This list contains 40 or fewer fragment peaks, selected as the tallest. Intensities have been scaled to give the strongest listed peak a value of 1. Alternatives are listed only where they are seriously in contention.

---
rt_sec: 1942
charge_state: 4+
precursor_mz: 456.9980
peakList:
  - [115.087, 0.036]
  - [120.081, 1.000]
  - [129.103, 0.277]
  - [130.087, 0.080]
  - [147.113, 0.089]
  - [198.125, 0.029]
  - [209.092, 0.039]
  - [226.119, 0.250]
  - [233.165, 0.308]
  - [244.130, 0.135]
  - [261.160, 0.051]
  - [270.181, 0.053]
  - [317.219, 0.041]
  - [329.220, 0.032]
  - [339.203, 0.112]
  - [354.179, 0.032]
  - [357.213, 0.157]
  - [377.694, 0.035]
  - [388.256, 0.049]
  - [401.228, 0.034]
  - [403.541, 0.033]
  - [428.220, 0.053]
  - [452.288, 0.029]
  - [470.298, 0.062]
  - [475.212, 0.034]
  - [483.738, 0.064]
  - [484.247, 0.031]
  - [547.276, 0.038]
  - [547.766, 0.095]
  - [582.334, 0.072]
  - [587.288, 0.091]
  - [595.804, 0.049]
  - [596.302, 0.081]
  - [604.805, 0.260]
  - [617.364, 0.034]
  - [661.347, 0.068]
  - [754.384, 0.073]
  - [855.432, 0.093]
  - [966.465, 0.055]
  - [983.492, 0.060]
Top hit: FLDKLPQQTGDH[+57.0215]AGIK
Confidence: 85%
Alternative assignments: none found
Modified residues: carbamidomethylation on H12
Formula: C81H129N23O25
Calculated mass: 1823.9530 Da
Error: +5.4 ppm
Backbone bonds with an ion: 10 of 15
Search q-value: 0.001
From protein: Stimulator of interferon genes protein (STING1, Q86WV6)
Location: 221-236
Taxon: Homo sapiens
Observed mass: 1823.963 Da
Interpreted peaks: imm. F at 120.081 | y1-H2O at 129.103 | y1-NH3 at 130.087 | y1 at 147.113 | internal PQ-CO at 198.125 | internal PQ at 226.119 | a2 at 233.165 | b4-NH3++ at 244.130 | b2 at 261.160 | y3 at 317.219 | internal LPQ at 339.203 | internal PQQ at 354.179 | internal LDK at 357.213 | y7++ at 377.694 | y4 at 388.256 | y11+++ at 403.541 | y8++ at 428.220 | internal LDKL at 470.298 | y9-NH3++ at 483.738 | y10-H2O++ at 547.276 | y10-NH3++ at 547.766 | y5 at 582.334 | y11-H2O++ at 595.804 | y11++ at 604.805 | b5 at 617.364 | y12++ at 661.347 | y7 at 754.384 | y8 at 855.432 | y9-NH3 at 966.465 | y9 at 983.492

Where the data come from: The sample was prepared from Homo sapiens. Peptides were generated by digestion with trypsin. These are HCD spectra acquired on Q Exactive.